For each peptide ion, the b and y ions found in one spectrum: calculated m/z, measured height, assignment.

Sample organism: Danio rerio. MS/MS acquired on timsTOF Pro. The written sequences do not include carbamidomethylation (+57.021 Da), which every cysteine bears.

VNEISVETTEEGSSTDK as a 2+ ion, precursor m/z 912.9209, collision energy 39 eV
343.161 100 b3
450.219 11 y4
456.245 52 b4
537.251 12 y5
543.277 61 b5
594.273 26 y6
642.346 12 b6
723.316 22 y7
771.388 32 b7
852.358 31 y8
872.436 12 b8
953.406 38 y9
973.484 11 b9
1054.453 43 y10
1183.496 26 y11
1282.564 50 y12
1369.597 52 y13
1482.681 49 y14

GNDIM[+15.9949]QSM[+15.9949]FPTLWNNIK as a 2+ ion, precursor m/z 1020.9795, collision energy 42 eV
260.197 14 y2
287.099 41 b3
374.240 27 y3
400.183 32 b4
488.283 100 y4
547.218 37 b5
674.362 70 y5
675.277 28 b6
762.309 53 b7
787.446 37 y6
888.494 26 y7
909.344 19 b8
985.547 51 y8
1056.412 51 b9
1132.615 43 y9
1254.513 6 b11
1279.650 6 y10
1366.682 32 y11
1367.597 8 b12

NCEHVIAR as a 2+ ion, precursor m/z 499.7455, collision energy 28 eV
246.156 14 y2
275.081 38 b2
359.240 79 y3
404.123 41 b3
458.309 100 y4
541.182 25 b4
595.367 97 y5
640.251 44 b5
724.410 43 y6
753.335 30 b6
824.372 23 b7
884.441 25 y7

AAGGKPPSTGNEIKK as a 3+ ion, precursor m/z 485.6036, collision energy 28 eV
275.208 17 y2
344.703 9 y6++
384.206 21 b9++
385.219 19 b5
388.292 9 y3
395.227 18 y7++
482.272 21 b6
487.269 34 y9++
517.334 3 y4
534.259 20 b12++
535.796 100 y10++
579.325 9 b7
599.843 16 y11++
631.377 40 y5
656.865 9 y13++
666.357 10 b8
688.399 17 y6
692.383 40 y14++
767.405 5 b9
789.446 8 y7
824.426 10 b10
876.479 15 y8
973.531 7 y9
1067.512 4 b12
1070.584 27 y10

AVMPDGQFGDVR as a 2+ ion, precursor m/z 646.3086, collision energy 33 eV
274.187 60 y2
302.153 34 b3
389.214 49 y3
446.236 72 y4
571.254 29 b6
593.304 81 y5
699.313 32 b7
721.363 47 y6
778.384 80 y7
846.381 8 b8
893.411 77 y8
903.403 36 b9
990.464 100 y9
1121.504 41 y10

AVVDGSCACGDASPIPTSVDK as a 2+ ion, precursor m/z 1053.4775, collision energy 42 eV
262.140 30 y2
270.181 5 b3
361.208 14 y3
385.208 18 b4
442.230 16 b5
448.240 18 y4
529.262 12 b6
549.288 29 y5
646.341 100 y6
689.292 10 b7
759.425 6 y7
760.329 31 b8
856.477 22 y8
920.360 23 b9
943.509 5 y9
977.382 11 b10
1014.547 24 y10
1092.408 7 b11
1129.573 10 y11
1163.446 20 b12
1186.595 7 y12
1250.478 19 b13
1346.626 11 y13
1417.663 17 y14
1460.615 17 b15

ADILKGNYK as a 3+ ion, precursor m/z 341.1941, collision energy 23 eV
305.171 34 y5++
310.176 40 y2
361.713 77 y6++
413.239 25 b4
418.255 30 y7++
424.219 23 y3
475.769 26 y8++
481.241 100 y4
609.336 58 y5
722.420 30 y6

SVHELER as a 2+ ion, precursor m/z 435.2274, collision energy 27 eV
304.162 12 y2
324.167 27 b3
417.246 49 y3
453.209 9 b4
546.288 100 y4
566.293 17 b5
683.347 35 y5
695.336 17 b6
782.416 4 y6

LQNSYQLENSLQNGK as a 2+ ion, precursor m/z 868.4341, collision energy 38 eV
204.134 53 y2
242.150 70 b2
318.177 54 y3
356.193 57 b3
443.225 36 b4
446.236 100 y4
559.320 21 y5
606.288 41 b5
646.352 49 y6
734.347 34 b6
760.395 43 y7
847.431 44 b7
889.437 73 y8
976.473 38 b8
1002.521 28 y9
1090.516 21 b9
1130.580 28 y10
1177.548 23 b10
1290.632 62 b11
1293.643 40 y11

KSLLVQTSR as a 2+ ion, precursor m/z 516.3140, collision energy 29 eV
216.134 15 b2
262.151 7 y2
329.218 8 b3
363.199 22 y3
442.302 18 b4
491.257 33 y4
541.371 15 b5
590.326 100 y5
669.429 30 b6
703.410 58 y6
816.494 16 y7
903.526 44 y8